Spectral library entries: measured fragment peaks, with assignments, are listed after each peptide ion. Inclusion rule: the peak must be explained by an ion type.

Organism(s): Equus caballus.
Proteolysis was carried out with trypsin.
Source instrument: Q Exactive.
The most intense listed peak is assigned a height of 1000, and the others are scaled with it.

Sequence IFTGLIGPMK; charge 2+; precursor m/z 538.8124
(120.08 1000) = imm(F)
(127.09 115) = internal GP-CO
(129.10 312) = y1-H2O
(130.09 151) = y1-NH3
(147.11 268) = y1
(155.08 83) = internal GP
(233.16 482) = a2
(249.12 87) = internal FT
(261.16 92) = b2
(272.16 95) = internal TGL
(375.21 251) = y3
(432.23 490) = y4
(545.31 185) = y5
(715.42 143) = y7
(816.46 329) = y8
Estimated confidence: confident